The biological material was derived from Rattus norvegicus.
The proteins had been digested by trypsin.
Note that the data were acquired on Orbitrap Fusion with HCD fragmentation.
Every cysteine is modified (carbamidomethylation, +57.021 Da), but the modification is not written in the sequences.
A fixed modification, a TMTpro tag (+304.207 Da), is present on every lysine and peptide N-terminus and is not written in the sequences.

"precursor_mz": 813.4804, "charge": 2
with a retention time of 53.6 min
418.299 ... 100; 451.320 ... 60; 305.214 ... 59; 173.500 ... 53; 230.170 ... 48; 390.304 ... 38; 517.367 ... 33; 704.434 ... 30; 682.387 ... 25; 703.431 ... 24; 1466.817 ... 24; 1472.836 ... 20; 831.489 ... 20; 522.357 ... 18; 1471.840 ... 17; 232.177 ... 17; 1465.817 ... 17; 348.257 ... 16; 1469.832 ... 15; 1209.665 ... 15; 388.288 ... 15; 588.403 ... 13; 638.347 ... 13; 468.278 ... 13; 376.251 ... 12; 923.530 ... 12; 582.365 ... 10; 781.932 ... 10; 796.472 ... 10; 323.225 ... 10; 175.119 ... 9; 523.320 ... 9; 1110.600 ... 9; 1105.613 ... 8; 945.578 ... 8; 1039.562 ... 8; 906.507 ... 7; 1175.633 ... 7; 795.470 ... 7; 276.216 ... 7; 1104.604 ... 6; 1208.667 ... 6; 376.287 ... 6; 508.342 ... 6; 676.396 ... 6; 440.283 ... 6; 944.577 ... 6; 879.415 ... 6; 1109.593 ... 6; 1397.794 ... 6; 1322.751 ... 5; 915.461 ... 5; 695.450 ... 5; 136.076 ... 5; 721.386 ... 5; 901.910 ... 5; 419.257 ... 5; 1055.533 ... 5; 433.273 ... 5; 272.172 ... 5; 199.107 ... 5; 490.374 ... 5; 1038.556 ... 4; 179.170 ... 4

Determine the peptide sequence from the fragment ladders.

The neutral mass calculated from the precursor m/z 813.4804 and charge 2+ is 1624.946 Da.

y ladder, read from the C-terminal end, beginning with water plus a proton (19.018):
y1 451.320: +432.302 = K(+304.21)
y2 522.357: +71.037 = A
y3 682.387: +160.030 = C(+57.02)
y4 795.470: +113.083 = L/I
y5 923.530: +128.060 = Q
y6 1038.556: +115.026 = D
y7 1109.593: +71.037 = A
y8 1208.667: +99.074 = V
Remainder from the last y ion to MH+: 417.29 = L/I with the terminal +304.21

b series (read from the N-terminus; start 1.007, a proton):
b1 418.299: +417.292 = L/I with the terminal +304.21
b2 517.367: +99.068 = V
b3 588.403: +71.036 = A
b4 703.431: +115.028 = D
b5 831.489: +128.058 = Q
b6 944.577: +113.088 = L/I
b7 1104.604: +160.027 = C(+57.02)
b8 1175.633: +71.029 = A
MH+ less water exceeds the last b ion by 432.31, corresponding to K(+304.21)

Assigned peptide IVADQLCAK, theoretical mass 1624.947 Da. The steps do not tell L from I, so the letters chosen there are not shown by the ladders.

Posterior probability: 99%
Peak identities: 305.214 = intact tag; 390.304 = a1; 418.299 = b1; 451.320 = y1; 517.367 = b2; 522.357 = y2; 588.403 = b3; 682.387 = y3; 703.431 = b4; 795.470 = y4; 831.489 = b5; 906.507 = y5-NH3; 923.530 = y5; 944.577 = b6; 1038.556 = y6; 1104.604 = b7; 1105.613 = b7 M+1; 1109.593 = y7; 1175.633 = b8; 1208.667 = y8